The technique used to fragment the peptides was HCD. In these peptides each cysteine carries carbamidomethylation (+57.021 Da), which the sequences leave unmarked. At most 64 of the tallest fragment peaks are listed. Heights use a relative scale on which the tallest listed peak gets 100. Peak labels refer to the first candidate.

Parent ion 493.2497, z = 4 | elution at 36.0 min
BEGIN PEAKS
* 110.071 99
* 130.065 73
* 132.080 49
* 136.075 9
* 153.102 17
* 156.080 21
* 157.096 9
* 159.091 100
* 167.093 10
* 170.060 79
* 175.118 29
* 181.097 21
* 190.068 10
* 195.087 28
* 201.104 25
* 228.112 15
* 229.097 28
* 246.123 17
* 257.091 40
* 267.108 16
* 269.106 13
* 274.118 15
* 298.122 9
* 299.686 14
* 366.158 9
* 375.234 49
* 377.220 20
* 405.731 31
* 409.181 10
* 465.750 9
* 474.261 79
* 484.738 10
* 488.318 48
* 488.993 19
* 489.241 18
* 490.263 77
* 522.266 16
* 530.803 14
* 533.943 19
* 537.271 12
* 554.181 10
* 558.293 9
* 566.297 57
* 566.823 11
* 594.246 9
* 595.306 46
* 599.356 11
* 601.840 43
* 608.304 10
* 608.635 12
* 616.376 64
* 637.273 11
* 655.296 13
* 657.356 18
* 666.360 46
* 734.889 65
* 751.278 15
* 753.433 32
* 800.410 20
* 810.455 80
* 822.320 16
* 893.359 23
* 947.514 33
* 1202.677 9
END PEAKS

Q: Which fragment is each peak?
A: 175.118 [y1 +R], 375.234 [y3 +SL], 488.318 [y4 +L], 616.376 [y5 +Q], 753.433 [y6 +H], 377.220 [y6²⁺], 810.455 [y7 +G], 405.731 [y7²⁺], 947.514 [y8 +H], 474.261 [y8²⁺], 530.803 [y9²⁺ +I], 1202.677 [y11 +AA], 601.840 [y11²⁺], 666.360 [y12²⁺ +E], 734.889 [y13²⁺ +H], 490.263 [y13³⁺], 800.410 [y14²⁺ +M], 533.943 [y14³⁺], 566.297 [y15³⁺ +P], 595.306 [y16³⁺ +S], 274.118 [b2 +WS], 299.686 [y5-H2O²⁺], 465.750 [y8-NH3²⁺], 657.356 [y12-H2O²⁺], 246.123 [a2], 488.993 [precursor-NH3⁴⁺], 167.093 [int. HG-CO], 195.087 [int. HG], 267.108 [int. HE], 269.106 [int. MH], 366.158 [int. PMH], 409.181 [int. HEAA], 637.273 [int. PMHEAA], 110.071 [H immonium], 159.091 [W immonium], 489.241 [precursor-NH3⁴⁺ 13C]

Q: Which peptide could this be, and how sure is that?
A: WSPMHEAAIHGHQLSLR (very strong, 99%)

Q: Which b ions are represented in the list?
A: b2.

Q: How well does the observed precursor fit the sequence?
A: theoretical_mz=493.2508; error=-2.2 ppm.

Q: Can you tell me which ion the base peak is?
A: That's W immonium at m/z 159.091, in other words the immonium ion of tryptophan.